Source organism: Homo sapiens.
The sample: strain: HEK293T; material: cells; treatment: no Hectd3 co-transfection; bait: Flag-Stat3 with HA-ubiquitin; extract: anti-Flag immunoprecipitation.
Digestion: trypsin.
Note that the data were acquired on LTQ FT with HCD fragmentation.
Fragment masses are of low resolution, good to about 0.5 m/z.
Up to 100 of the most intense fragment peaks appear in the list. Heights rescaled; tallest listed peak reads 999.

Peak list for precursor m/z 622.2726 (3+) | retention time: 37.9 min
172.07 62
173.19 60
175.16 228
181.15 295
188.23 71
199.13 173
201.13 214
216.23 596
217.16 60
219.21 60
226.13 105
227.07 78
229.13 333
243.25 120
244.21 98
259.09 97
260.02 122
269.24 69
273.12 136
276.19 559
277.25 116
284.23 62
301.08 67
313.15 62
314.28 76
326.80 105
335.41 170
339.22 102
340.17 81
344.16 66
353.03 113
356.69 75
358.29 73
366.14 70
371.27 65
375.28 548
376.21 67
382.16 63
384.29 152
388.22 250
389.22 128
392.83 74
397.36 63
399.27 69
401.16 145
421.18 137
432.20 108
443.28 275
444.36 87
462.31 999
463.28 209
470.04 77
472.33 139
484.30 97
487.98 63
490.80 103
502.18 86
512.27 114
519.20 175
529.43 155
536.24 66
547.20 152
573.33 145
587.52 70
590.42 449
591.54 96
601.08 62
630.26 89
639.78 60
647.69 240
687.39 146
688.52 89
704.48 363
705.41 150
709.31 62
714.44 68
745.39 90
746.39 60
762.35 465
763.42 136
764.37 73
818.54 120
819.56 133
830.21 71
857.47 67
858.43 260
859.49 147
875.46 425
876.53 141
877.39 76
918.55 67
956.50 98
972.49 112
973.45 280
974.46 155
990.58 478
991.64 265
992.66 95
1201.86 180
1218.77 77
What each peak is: 175.16 (y1), 199.13 (b2-17), 216.23 (b2), 273.12 (b3), 276.19 (y2), 358.29 (y3-17), 371.27 (b4-17), 375.28 (y3), 376.21 (y3 M+1), 388.22 (b4), 462.31 (y4), 463.28 (y4 M+1), 519.20 (b5), 573.33 (y5-17), 590.42 (y5), 591.54 (y5 M+1), 630.26 (b6-17), 687.39 (y6-18), 705.41 (y6), 762.35 (b7), 763.42 (b7 M+1), 819.56 (y7), 857.47 (b8-18), 858.43 (y8-18 or b8-17), 875.46 (b8), 972.49 (y9-18 or b9-17), 990.58 (y9), 991.64 (y9 M+1), 1218.77 (y11)
Match: SQGDMQDLNGNN(deam)QSVTR (50%); or SQGDMQDLNGN(deam)NQSVTR (20%); or SQGDMQDLN(deam)GNNQSVTR (10%); or SQGDMQ(deam)DLNGNNQSVTR (5%)
Localization is not certain.